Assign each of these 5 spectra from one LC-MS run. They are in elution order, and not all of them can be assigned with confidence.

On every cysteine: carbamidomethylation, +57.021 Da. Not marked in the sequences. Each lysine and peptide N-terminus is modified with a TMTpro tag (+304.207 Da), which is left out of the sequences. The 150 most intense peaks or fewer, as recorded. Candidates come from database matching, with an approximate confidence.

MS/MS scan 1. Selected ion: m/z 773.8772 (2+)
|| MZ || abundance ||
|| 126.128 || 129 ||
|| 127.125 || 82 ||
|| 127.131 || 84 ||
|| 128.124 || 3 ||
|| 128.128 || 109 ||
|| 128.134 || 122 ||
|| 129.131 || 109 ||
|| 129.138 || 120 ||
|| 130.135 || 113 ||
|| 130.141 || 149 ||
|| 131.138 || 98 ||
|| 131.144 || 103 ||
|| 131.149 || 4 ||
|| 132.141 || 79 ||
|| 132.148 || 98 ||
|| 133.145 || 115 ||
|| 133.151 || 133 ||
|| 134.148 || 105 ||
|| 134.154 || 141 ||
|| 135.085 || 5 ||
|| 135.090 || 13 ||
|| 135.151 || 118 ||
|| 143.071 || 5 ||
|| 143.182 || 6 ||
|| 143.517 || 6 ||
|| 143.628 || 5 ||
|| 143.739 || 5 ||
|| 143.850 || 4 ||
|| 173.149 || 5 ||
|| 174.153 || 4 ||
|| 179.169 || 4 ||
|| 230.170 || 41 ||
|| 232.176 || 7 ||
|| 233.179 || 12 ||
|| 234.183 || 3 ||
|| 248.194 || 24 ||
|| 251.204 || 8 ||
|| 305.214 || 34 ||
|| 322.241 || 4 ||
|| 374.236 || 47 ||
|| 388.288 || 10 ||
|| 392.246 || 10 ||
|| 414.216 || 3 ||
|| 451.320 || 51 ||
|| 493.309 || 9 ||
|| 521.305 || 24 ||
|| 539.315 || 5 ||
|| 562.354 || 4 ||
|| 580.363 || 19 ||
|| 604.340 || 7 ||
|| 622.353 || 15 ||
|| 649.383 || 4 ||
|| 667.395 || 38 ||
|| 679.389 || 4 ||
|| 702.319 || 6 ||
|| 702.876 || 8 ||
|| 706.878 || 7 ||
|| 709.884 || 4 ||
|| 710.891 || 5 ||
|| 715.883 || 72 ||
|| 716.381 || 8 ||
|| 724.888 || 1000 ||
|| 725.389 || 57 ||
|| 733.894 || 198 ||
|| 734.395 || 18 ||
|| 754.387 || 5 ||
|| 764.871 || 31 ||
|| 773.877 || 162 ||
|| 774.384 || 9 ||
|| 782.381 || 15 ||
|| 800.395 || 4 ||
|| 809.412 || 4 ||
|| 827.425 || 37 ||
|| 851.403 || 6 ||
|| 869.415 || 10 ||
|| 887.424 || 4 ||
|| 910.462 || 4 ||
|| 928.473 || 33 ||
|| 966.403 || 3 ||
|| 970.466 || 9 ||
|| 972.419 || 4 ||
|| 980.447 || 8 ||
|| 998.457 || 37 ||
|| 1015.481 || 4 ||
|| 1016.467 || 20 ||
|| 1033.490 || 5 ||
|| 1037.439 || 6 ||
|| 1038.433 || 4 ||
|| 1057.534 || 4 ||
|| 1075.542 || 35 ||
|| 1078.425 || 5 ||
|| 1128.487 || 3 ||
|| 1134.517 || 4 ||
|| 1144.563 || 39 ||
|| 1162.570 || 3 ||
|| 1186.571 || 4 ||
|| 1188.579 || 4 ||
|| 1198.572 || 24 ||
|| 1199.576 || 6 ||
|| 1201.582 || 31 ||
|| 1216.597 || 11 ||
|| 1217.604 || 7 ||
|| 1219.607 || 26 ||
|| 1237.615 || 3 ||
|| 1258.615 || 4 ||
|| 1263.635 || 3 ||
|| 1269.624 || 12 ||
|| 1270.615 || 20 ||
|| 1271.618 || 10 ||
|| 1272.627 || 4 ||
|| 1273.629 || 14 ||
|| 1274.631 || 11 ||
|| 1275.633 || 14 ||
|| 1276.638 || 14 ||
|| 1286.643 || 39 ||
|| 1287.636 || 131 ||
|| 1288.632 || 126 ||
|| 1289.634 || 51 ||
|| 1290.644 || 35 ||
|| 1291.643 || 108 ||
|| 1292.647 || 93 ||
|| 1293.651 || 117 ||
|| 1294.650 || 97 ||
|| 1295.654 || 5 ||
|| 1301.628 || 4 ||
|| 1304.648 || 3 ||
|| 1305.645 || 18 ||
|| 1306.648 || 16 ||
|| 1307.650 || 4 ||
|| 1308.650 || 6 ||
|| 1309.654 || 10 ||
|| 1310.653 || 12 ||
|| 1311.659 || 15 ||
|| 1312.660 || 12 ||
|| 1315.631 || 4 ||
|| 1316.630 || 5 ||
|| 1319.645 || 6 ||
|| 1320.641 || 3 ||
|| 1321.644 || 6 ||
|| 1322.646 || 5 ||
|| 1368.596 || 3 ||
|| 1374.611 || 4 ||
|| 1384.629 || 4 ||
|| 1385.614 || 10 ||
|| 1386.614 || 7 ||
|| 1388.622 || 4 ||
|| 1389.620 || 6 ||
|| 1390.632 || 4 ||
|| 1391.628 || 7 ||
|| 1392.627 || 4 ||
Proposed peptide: S[Phospho]FTCSEK, secure
Error: +0.2 ppm | Intensity explained: 66% | Order taken from the database: none
Peaks accounted for: y1 (451.320), y2 (580.363), y3 (667.395), y4 (827.425), y4^2 (414.216), y5 (928.473), y6 (1075.542), y2-18 (562.354), y3-18 (649.383), y4-18 (809.412), y5-18 (910.462), y6-18 (1057.534), b2-98 (521.305), b3-98 (622.353), b3-18 (702.319), b4-98 (782.381), b5-98 (869.415), b6-98 (998.457), b6-18 (1078.425), precursor-98^2 (724.888), precursor-18^2 (764.871), precursor^2 (773.877), whole tag (305.214), tag reporter (126.128), tag reporter (127.125), tag reporter (127.131), tag reporter (128.124), tag reporter (128.128), tag reporter (128.134), tag reporter (129.131), tag reporter (129.138), tag reporter (130.135), tag reporter (130.141), tag reporter (131.138), tag reporter (131.144), tag reporter (131.149), tag reporter (132.141), tag reporter (132.148), tag reporter (133.145), tag reporter (133.151), tag reporter (134.148), tag reporter (134.154), tag reporter (135.151), precursor-98^2 M+1 (725.389), precursor^2 M+1 (774.384)

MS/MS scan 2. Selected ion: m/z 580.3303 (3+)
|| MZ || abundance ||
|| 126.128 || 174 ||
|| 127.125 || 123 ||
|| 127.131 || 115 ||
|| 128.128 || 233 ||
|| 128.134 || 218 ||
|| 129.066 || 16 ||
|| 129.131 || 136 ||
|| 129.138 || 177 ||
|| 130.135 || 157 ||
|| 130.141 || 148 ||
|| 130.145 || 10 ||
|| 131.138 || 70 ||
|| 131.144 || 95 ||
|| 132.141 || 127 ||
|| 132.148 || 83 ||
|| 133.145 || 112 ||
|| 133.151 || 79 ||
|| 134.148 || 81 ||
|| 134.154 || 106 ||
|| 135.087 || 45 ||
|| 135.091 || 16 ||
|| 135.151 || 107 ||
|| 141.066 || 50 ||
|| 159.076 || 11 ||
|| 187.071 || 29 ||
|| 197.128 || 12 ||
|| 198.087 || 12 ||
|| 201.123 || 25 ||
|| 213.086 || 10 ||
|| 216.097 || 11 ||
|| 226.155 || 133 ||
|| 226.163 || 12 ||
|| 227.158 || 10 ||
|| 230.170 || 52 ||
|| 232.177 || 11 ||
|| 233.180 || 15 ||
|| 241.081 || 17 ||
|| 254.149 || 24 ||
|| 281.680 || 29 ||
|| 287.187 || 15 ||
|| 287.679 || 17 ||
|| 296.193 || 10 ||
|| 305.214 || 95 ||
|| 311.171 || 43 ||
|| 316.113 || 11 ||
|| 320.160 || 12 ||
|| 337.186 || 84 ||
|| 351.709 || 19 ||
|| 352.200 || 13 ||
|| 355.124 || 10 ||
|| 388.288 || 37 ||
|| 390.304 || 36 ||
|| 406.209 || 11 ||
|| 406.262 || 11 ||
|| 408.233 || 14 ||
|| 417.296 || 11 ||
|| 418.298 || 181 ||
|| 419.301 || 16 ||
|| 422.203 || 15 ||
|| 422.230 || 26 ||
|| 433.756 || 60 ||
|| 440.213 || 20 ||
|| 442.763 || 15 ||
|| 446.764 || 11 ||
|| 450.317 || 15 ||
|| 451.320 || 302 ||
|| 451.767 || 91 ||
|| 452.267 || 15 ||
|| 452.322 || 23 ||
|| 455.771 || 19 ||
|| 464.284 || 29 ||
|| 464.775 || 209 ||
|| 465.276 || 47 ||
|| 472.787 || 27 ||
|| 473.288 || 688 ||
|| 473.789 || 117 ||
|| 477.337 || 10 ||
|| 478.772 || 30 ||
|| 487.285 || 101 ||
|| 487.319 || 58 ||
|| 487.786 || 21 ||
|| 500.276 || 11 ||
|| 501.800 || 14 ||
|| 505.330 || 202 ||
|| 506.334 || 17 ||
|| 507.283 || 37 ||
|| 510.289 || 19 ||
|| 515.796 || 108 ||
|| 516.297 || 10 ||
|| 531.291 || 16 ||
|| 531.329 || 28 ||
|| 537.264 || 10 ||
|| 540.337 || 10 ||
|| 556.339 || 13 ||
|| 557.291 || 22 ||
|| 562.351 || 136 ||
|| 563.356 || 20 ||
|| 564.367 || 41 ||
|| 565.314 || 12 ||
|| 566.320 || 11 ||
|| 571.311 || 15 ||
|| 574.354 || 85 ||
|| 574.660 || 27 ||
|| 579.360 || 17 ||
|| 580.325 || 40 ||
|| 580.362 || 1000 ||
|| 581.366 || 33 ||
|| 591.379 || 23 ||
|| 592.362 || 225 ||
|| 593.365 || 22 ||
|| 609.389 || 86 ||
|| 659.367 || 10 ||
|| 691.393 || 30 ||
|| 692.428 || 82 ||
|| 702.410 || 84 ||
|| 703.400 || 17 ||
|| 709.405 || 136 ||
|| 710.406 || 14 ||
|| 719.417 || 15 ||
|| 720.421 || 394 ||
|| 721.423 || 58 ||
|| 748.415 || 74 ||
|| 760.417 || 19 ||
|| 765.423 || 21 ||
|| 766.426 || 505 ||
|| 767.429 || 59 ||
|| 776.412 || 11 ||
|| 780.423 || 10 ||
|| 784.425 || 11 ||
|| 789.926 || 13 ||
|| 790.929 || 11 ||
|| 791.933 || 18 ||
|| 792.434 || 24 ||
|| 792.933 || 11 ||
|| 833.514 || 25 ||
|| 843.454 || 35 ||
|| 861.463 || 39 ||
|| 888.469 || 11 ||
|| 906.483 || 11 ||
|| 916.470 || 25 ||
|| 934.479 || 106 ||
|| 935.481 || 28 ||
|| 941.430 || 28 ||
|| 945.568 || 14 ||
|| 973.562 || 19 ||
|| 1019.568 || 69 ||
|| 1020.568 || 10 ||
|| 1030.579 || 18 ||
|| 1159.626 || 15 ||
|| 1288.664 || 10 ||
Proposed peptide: LSSQIS[Dehydrated]AGEEK, probable
Error: -3.9 ppm | Intensity explained: 58% | Order taken from the database: S6-A7
Peaks accounted for: y1 (451.320), y1^2 (226.163), y3 (709.405), y4 (766.426), y6 (906.483), y7 (1019.568), y7^2 (510.289), b1 (418.298), b2 (505.330), b3 (592.362), b4 (720.421), b7 (973.562), b8 (1030.579), b9 (1159.626), b10 (1288.664), y2-18 (562.351), y2-18^2 (281.680), y3-18 (691.393), y4-18 (748.415), y6-18 (888.469), y8-18^2 (565.314), b2-18 (487.319), b3-18 (574.354), b4-18 (702.410), b4-17 (703.400), a1 (390.304), a2 (477.337), a3 (564.367), a4 (692.428), a7 (945.568), precursor-17^3 (574.660), int(AG) (129.066), int(S[Dehydrated]A) (141.066), int(GE-28) (159.076), int(GE) (187.071), int(S[Dehydrated]AG) (198.087), int(SQ) (216.097), int(IS[Dehydrated]A) (254.149), int(QIS[Dehydrated]) (311.171), int(GEE) (316.113), whole tag (305.214), tag reporter (126.128), tag reporter (127.125), tag reporter (127.131), tag reporter (128.128), tag reporter (128.134), tag reporter (129.131), tag reporter (129.138), tag reporter (130.135), tag reporter (130.141), tag reporter (130.145), tag reporter (131.138), tag reporter (131.144), tag reporter (132.141), tag reporter (132.148), tag reporter (133.145), tag reporter (133.151), tag reporter (134.148), tag reporter (134.154), tag reporter (135.151), b1 M+1 (419.301), y1 M+1 (452.322), b2 M+1 (506.334), y2-18 M+1 (563.356), b3 M+1 (593.365), y3 M+1 (710.406), b4 M+1 (721.423), y4 M+1 (767.429), y7 M+1 (1020.568)

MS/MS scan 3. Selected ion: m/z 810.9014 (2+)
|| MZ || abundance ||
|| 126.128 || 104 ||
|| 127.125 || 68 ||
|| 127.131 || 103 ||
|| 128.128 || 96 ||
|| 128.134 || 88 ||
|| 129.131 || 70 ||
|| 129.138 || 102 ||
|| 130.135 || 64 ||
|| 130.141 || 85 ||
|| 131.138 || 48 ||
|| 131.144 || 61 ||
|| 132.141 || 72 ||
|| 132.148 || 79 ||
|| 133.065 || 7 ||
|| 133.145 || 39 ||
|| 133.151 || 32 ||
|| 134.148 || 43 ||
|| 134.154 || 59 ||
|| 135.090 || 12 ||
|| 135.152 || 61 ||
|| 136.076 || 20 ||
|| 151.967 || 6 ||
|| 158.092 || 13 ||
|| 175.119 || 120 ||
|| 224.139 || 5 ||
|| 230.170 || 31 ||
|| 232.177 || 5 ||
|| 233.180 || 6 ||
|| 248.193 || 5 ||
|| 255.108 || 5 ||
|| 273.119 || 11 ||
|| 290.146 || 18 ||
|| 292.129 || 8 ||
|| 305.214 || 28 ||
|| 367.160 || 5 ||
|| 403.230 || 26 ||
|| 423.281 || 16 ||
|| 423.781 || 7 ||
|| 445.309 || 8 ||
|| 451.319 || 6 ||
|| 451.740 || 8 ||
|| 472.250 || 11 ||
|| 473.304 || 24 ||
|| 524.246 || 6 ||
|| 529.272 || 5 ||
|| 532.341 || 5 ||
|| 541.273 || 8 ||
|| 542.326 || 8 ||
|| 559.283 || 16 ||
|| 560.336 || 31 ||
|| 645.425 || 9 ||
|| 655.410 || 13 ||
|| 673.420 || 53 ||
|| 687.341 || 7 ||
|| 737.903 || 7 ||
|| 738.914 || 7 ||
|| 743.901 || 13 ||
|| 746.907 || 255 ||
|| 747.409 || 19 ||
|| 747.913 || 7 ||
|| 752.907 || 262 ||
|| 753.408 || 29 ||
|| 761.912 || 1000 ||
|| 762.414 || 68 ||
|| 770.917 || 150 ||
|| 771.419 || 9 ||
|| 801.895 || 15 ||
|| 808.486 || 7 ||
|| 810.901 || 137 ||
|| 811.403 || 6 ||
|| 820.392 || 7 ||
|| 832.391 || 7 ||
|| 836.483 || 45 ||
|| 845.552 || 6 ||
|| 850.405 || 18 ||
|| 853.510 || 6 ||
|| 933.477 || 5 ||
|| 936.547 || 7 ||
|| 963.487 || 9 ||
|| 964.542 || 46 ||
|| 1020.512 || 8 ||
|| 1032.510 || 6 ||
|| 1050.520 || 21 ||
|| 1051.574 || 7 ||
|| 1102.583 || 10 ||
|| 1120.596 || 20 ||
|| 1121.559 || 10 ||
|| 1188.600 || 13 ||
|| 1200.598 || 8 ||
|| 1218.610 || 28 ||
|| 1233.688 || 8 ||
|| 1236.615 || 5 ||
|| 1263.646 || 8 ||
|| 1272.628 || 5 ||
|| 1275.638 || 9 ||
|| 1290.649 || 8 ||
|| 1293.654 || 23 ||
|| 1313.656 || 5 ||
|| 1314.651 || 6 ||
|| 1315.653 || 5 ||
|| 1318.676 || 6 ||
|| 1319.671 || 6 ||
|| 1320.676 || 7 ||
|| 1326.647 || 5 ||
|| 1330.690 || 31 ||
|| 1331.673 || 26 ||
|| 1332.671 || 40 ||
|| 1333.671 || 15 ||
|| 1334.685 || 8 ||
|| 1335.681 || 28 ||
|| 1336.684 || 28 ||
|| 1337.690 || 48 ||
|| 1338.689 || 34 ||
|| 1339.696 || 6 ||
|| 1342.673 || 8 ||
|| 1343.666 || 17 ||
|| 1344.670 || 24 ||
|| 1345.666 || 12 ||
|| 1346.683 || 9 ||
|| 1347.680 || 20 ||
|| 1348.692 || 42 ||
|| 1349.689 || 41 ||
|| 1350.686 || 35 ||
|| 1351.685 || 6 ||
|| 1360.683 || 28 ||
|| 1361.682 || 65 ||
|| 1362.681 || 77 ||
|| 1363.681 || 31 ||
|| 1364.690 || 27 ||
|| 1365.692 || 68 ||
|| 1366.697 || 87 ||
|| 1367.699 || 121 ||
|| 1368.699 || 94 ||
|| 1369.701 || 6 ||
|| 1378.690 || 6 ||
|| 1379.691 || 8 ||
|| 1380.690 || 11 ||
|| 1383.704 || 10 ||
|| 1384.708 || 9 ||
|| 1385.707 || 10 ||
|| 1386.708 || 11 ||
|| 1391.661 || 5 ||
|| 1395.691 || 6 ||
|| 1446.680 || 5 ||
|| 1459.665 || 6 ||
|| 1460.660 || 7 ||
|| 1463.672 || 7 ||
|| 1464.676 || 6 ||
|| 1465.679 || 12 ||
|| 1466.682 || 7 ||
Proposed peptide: PASLYQSS[Phospho]IDR, favoured; or PASLYQS[Phospho]SIDR, outside chance
Peaks accounted for under the best match: y1 (175.119), y2 (290.146), y3 (403.230), b2 (473.304), b3 (560.336), b4 (673.420), b5 (836.483), b6 (964.542), b7 (1051.574), b10 (1446.680), y1-17 (158.092), y2-17 (273.119), y4-98 (472.250), y5-98 (559.283), y6-98 (687.341), y7-98 (850.405), y8-98 (963.487), y9-98 (1050.520), y10-98 (1121.559), b3-18 (542.326), b4-18 (655.410), b8-98 (1120.596), b9-98 (1233.688), b9-18 (1313.656), a2 (445.309), a3 (532.341), a4 (645.425), a5 (808.486), a6 (936.547), precursor-98^2 (761.912), precursor-18^2 (801.895), precursor^2 (810.901), int(YQ) (292.129), immonium Y (136.076), whole tag (305.214), tag reporter (126.128), tag reporter (127.125), tag reporter (127.131), tag reporter (128.128), tag reporter (128.134), tag reporter (129.131), tag reporter (129.138), tag reporter (130.135), tag reporter (130.141), tag reporter (131.138), tag reporter (131.144), tag reporter (132.141), tag reporter (132.148), tag reporter (133.145), tag reporter (133.151), tag reporter (134.148), tag reporter (134.154), tag reporter (135.152), precursor-98^2 M+1 (762.414), precursor^2 M+1 (811.403), b9-18 M+1 (1314.651), b9-18 M+2 (1315.653)

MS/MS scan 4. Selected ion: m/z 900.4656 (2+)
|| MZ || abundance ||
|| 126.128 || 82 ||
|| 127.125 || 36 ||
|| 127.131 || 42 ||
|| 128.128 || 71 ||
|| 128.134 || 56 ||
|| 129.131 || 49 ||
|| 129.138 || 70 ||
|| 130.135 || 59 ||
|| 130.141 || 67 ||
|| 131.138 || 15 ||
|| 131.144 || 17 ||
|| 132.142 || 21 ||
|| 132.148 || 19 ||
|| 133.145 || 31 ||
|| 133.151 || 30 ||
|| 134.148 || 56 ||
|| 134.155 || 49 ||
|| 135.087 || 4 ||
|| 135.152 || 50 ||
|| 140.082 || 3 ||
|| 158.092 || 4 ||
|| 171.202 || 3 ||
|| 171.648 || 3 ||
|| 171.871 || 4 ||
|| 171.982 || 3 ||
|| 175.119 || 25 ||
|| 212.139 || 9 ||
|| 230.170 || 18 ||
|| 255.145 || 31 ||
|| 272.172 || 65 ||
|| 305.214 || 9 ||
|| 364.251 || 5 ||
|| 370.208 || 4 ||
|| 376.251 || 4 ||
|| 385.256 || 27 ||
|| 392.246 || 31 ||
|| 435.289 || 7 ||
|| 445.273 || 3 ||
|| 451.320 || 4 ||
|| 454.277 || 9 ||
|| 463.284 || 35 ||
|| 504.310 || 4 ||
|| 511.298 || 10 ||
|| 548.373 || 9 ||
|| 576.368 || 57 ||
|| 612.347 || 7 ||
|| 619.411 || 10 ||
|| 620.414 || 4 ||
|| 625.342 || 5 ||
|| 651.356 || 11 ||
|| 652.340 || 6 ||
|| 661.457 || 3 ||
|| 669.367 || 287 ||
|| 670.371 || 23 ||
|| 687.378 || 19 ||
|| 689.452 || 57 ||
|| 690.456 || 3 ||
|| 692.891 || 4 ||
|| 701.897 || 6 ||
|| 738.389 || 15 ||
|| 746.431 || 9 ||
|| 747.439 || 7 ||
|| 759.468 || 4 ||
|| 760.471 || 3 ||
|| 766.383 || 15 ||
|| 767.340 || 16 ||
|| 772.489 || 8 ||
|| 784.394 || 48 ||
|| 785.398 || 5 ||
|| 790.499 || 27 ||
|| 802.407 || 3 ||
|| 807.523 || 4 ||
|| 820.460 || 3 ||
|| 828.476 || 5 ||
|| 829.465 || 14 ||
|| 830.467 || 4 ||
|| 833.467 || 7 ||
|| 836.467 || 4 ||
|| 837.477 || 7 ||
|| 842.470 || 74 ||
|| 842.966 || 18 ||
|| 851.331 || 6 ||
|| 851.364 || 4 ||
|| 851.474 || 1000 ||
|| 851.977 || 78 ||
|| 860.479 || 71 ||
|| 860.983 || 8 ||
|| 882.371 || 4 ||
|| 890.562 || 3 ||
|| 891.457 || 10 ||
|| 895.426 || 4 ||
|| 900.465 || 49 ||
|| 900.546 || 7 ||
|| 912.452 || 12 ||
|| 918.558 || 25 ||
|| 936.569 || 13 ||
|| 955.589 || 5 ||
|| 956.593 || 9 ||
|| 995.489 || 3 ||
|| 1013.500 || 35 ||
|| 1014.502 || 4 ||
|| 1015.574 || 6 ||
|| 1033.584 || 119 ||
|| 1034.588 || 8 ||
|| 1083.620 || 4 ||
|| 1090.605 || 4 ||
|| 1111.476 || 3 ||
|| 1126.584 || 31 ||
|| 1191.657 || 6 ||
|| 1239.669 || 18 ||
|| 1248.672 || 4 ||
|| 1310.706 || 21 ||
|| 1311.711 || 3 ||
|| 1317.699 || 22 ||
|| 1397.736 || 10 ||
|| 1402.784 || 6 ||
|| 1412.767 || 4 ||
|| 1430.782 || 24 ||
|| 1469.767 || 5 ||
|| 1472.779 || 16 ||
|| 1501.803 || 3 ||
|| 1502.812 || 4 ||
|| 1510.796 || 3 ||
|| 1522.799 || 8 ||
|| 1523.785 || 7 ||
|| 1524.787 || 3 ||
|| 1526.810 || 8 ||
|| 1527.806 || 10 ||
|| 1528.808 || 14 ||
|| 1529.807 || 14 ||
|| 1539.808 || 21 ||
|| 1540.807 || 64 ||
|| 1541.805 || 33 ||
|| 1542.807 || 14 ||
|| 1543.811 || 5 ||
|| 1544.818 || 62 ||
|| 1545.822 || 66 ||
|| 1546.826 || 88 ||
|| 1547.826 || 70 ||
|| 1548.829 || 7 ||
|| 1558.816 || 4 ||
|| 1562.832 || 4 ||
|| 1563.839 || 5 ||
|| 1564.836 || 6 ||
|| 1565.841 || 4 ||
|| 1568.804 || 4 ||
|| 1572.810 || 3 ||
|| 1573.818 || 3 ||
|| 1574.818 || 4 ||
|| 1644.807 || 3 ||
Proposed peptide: SALLTQN[Deamidated]GT[Phospho]GSLPR, probable
Error: +0.9 ppm | Intensity explained: 75% | Order taken from the database: T9-S11
Peaks accounted for: y1 (175.119), y2 (272.172), y3 (385.256), y7 (767.340), y8 (882.371), y10 (1111.476), b1 (392.246), b2 (463.284), b3 (576.368), b4 (689.452), b5 (790.499), b6 (918.558), b7 (1033.584), b8 (1090.605), y1-17 (158.092), y2-17 (255.145), y4-18 (454.277), y5-18 (511.298), y6-98 (612.347), y7-98 (669.367), y8-98 (784.394), y9-98 (912.452), y10-98 (1013.500), y11-98 (1126.584), y12-98 (1239.669), y13-98 (1310.706), b2-18 (445.273), b5-18 (772.489), b7-18 (1015.574), b11-98 (1317.699), b12-98 (1430.782), a1 (364.251), a2 (435.289), a3 (548.373), a4 (661.457), a6 (890.562), precursor-98^2 (851.474), precursor-18^2 (891.457), precursor^2 (900.465), whole tag (305.214), tag reporter (126.128), tag reporter (127.125), tag reporter (127.131), tag reporter (128.128), tag reporter (128.134), tag reporter (129.131), tag reporter (129.138), tag reporter (130.135), tag reporter (130.141), tag reporter (131.138), tag reporter (131.144), tag reporter (132.142), tag reporter (132.148), tag reporter (133.145), tag reporter (133.151), tag reporter (134.148), tag reporter (134.155), tag reporter (135.152), y7-98 M+1 (670.371), b4 M+1 (690.456), y8-98 M+1 (785.398), precursor-98^2 M+1 (851.977), y10-98 M+1 (1014.502), b7 M+1 (1034.588), y13-98 M+1 (1311.711)

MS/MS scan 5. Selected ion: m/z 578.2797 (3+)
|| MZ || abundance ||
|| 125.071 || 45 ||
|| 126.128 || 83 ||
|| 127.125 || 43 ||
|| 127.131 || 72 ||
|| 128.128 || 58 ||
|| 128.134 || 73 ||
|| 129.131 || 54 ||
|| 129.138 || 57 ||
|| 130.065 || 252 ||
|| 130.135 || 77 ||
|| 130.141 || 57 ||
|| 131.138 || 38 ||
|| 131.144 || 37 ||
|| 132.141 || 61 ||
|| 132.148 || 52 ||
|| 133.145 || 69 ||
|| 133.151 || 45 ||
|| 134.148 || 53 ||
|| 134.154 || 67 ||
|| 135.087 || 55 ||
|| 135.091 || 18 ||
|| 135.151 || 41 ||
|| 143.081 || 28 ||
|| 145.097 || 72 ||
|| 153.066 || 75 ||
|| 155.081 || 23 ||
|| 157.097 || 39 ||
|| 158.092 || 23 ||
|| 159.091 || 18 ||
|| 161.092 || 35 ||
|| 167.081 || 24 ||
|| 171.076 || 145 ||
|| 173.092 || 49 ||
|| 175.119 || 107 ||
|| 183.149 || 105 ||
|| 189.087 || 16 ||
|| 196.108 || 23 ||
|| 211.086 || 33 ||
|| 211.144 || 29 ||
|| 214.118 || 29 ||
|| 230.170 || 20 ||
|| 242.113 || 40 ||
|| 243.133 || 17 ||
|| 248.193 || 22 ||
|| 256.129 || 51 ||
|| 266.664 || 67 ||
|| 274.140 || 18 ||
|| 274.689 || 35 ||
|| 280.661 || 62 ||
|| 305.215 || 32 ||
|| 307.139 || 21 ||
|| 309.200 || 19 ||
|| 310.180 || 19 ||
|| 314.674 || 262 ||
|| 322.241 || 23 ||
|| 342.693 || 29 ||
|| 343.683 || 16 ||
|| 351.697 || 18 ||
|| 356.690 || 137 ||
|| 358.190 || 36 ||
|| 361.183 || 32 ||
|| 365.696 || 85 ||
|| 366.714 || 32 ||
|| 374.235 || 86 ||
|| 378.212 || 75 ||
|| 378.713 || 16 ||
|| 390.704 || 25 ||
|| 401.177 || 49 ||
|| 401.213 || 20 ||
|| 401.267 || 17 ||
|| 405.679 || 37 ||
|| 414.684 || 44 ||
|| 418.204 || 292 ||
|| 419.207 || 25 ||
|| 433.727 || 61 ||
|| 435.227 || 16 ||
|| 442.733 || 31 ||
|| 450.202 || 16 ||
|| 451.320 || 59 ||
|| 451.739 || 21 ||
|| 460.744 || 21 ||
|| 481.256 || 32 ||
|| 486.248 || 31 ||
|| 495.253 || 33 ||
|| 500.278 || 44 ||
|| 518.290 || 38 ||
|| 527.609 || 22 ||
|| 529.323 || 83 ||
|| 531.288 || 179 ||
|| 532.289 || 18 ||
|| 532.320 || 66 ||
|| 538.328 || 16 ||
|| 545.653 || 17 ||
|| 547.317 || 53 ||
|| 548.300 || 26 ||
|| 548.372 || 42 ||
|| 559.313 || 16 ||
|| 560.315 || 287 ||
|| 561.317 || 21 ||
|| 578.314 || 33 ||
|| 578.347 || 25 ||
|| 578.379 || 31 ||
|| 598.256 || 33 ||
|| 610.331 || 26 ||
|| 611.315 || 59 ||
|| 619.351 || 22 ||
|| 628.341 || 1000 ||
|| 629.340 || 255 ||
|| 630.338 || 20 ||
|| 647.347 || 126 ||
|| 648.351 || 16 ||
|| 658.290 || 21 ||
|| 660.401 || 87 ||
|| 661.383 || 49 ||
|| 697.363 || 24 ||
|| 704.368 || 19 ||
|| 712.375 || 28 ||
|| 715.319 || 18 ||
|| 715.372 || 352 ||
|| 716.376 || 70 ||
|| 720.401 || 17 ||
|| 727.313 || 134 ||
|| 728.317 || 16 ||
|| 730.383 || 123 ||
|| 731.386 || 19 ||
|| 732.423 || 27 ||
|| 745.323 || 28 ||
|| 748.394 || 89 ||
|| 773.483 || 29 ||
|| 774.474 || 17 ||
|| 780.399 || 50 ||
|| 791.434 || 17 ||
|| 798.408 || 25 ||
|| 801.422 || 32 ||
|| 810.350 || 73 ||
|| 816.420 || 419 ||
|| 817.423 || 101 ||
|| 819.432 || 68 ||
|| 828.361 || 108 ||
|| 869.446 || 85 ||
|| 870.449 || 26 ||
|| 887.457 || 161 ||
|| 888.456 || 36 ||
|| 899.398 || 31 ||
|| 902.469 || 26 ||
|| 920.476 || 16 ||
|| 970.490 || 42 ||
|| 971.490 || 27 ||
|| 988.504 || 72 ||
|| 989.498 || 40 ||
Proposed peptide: S[Phospho]WSTATSPLGGER, secure
Error: +1.1 ppm | Intensity explained: 67% | Order taken from the database: S1-W2, G11-E12
Peaks accounted for: y1 (175.119), y3 (361.183), y4 (418.204), y5 (531.288), y6 (628.341), y6^2 (314.674), y7 (715.372), y7^2 (358.190), y8 (816.420), y9 (887.457), y10 (988.504), b2 (658.290), b3 (745.323), y1-17 (158.092), y4-17 (401.177), y6-18 (610.331), y6-17 (611.315), y7-18 (697.363), y8-18 (798.408), y9-18 (869.446), y9-18^2 (435.227), y10-18 (970.490), b2-98 (560.315), b3-98 (647.347), b3-18 (727.313), b4-98 (748.394), b4-18 (828.361), b5-98 (819.432), b5-18 (899.398), b6-98 (920.476), int(TA-28) (145.097), int(TA-18) (155.081), int(ST-28) (161.092), int(ST-18) (171.076), int(TA) (173.092), int(PL-28) (183.149), int(ST) (189.087), int(PL) (211.144), int(TAT-18) (256.129), int(TAT) (274.140), immonium W (159.091), whole tag (305.215), tag reporter (126.128), tag reporter (127.125), tag reporter (127.131), tag reporter (128.128), tag reporter (128.134), tag reporter (129.131), tag reporter (129.138), tag reporter (130.135), tag reporter (130.141), tag reporter (131.138), tag reporter (131.144), tag reporter (132.141), tag reporter (132.148), tag reporter (133.145), tag reporter (133.151), tag reporter (134.148), tag reporter (134.154), tag reporter (135.151), y4 M+1 (419.207), y5 M+1 (532.289), b2-98 M+1 (561.317), y6 M+1 (629.340), y6 M+2 (630.338), b3-98 M+1 (648.351), y7 M+1 (716.376), b3-18 M+1 (728.317), y8 M+1 (817.423), y9-18 M+1 (870.449), y9 M+1 (888.456), y10-18 M+1 (971.490)

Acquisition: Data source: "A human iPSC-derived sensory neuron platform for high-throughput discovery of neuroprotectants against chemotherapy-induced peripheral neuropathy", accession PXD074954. Sample source (organism): Homo sapiens. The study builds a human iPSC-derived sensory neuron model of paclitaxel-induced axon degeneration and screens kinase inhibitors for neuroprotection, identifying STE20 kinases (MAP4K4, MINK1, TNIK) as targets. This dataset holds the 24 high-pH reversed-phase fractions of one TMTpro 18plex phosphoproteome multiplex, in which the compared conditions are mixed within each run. Conditions of this sample: run type: fraction series; extract: Fe-NTA phosphopeptide enrichment; fraction: 20. Peptides were produced with trypsin as the protease. Instrument: Orbitrap Ascend, HCD.